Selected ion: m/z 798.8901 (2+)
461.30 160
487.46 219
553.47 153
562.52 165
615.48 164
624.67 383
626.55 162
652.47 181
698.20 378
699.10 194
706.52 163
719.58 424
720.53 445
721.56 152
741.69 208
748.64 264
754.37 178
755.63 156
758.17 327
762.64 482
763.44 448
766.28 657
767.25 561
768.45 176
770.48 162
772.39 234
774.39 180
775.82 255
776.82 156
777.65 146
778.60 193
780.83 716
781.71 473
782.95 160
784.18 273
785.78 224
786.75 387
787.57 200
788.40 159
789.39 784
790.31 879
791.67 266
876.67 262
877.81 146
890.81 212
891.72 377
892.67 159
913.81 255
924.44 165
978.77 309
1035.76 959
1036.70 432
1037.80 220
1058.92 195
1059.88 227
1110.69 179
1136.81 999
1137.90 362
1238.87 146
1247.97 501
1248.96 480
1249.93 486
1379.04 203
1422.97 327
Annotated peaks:
487.46	y4
615.48	y5
762.64	y6
891.72	y7
978.77	y8
1035.76	y9
1136.81	y10
1249.93	y11
1379.04	y12
461.30	b4
562.52	b5
706.52	b7
1110.69	b10
1238.87	b11
1422.97	b13
790.31	precursor-H2O^2
892.67	y7 isotope
1036.70	y9 isotope
1137.90	y10 isotope
Sequence: AM[Oxidation]ELTGSEFQQALR
Conf.: 99%
Alternative assignments: none found
Mods: oxidation on M2; Formula: C67H109N19O24S; Precursor error: +2.7 ppm; Matched intensity: 35%; Bond coverage: 11 of 13

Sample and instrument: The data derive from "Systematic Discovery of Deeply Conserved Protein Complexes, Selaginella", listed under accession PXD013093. Source organism: Selaginella moellendorffii. Conditions of this sample: run type: fraction series; material: green tissue; extract: native protein extract, size exclusion chromatography; fraction: SEC fraction 23. Cleavage enzyme: trypsin. For these measurements the instrument was Orbitrap Fusion Lumos. Low-resolution MS/MS; allow 0.5 m/z on fragment masses.